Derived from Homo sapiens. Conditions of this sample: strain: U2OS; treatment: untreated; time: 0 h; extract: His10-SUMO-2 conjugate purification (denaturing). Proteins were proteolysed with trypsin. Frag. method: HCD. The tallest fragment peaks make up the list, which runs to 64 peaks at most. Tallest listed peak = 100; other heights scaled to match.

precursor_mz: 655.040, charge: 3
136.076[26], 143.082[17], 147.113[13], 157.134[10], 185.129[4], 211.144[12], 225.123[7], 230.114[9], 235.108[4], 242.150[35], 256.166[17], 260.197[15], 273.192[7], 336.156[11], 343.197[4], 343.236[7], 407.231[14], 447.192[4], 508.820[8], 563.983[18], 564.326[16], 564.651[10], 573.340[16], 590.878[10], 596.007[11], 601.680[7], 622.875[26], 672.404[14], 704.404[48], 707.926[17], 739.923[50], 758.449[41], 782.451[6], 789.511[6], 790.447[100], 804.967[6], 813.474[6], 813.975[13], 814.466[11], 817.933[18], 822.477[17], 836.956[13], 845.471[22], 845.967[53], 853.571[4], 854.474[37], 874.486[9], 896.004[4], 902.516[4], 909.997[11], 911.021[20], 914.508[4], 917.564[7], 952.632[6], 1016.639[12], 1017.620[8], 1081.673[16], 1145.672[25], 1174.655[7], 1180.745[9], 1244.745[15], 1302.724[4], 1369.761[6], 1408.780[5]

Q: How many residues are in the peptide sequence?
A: Residues: 17.

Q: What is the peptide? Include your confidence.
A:
* AALQTAYVEVQRLLM[Oxidation]LK 0.99

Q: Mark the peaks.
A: {"y13++": 790.447, "y14-NH3++": 845.967, "y12++": 739.923, "y11++": 704.404, "y13-CH4SO++": 758.449, "y14++": 854.474, "int(LQ)": 242.150, "y10++": 622.875, "imm(Y)": 136.076, "y9": 1145.672, "y14-H2O++": 845.471, "y15++": 911.021, "y14-CH4SO++": 822.477, "y12-CH4SO++": 707.926, "b3": 256.166, "b2": 143.082, "y9++": 573.340, "y9-CH4SO": 1081.673, "y9-H2O++": 564.326, "y2": 260.197, "y10": 1244.745, "y3": 407.231, "y11-CH4SO++": 672.404, "y1": 147.113, "y8": 1016.639, "int(TAY)": 336.156, "int(AL-CO)": 157.134, "y10-CH4SO++": 590.878, "y10-CH4SO": 1180.745, "int(QT)": 230.114, "y8++": 508.820, "y7": 917.564, "y3-CH4SO": 343.236, "y8-CH4SO": 952.632, "y6": 789.511, "int(LQT)": 343.197, "int(AY)": 235.108, "int(AL)": 185.129, "y15-NH3++": 902.516}

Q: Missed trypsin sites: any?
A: 1, namely after R12.